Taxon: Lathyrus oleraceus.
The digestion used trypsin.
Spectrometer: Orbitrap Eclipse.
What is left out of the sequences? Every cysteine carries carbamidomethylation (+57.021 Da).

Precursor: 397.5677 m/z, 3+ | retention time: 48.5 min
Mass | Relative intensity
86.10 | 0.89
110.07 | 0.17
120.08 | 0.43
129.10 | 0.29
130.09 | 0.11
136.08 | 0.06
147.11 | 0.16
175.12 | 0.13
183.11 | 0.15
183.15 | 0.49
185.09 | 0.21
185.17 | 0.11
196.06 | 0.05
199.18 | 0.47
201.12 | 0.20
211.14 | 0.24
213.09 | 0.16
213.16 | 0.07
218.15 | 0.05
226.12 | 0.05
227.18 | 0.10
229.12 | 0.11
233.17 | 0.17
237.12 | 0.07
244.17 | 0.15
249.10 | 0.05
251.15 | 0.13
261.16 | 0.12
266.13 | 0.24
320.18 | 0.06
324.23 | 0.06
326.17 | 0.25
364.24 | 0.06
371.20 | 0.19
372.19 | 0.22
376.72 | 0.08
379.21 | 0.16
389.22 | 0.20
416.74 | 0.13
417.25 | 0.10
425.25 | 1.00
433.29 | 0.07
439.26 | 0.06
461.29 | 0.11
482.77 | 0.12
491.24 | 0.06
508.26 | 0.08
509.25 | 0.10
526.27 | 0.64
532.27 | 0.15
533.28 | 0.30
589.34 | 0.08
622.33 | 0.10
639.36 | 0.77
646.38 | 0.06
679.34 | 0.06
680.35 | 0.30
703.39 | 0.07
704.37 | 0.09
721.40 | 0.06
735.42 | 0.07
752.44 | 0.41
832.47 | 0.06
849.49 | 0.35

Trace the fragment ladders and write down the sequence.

With m/z 397.5677 and charge 3+, the precursor has a neutral mass of 1189.681 Da.

y ions: C-terminus first, starting mass water plus a proton (19.018):
y1 147.11: +128.09 = K
y2 261.16: +114.05 = N
y3 389.22: +128.06 = Q
y4 526.27: +137.05 = H
y5 639.36: +113.09 = L/I
y6 752.44: +113.08 = L/I
y7 849.49: +97.05 = P
From the last y ion up to MH+: 341.20 = a stretch that the mass alone does not identify

The b ladder begins at 1.007 (a proton) and is read from the N-terminus:
b2 227.18: +226.17 = tentatively L/I + L/I
b4 439.26: +212.08 = a gap that fits D + P (order open)

b 227.18 plus y 849.49 differs from the neutral mass plus two protons by 115.03 = D

The steps fix <gap 226.17>DPLLHQNK, where a mass stands for residues that they leave open. L is written for L/I.

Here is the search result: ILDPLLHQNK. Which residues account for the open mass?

226.17 Da is IL, whose residues add up to 226.168.
The whole peptide comes to 1189.682 Da, against 1189.681 measured.

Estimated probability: 0.99
Marked peaks: 147.11: y1, 261.16: y2, 389.22: y3, 526.27: y4, 639.36: y5, 320.18: y5^2+, 752.44: y6, 376.72: y6^2+, 849.49: y7, 425.25: y7^2+, 482.77: y8^2+, 227.18: b2, 439.26: b4, 129.10: y1-H2O, 130.09: y1-NH3, 371.20: y3-H2O, 372.19: y3-NH3, 508.26: y4-H2O, 509.25: y4-NH3, 622.33: y5-NH3, 735.42: y6-NH3, 832.47: y7-NH3, 416.74: y7-NH3^2+, 199.18: a2, 183.15: internal PL-CO, 185.09: internal DP-CO, 201.12: internal LD-CO, 211.14: internal PL, 213.09: internal DP, 229.12: internal LD, 251.15: internal LH, 266.13: internal HQ, 324.23: internal PLL, 326.17: internal LDP, 364.24: internal LLH, 379.21: internal LHQ, 461.29: internal PLLH, 589.34: internal PLLHQ, 703.39: internal PLLHQN, 86.10: imm L/I, 110.07: imm H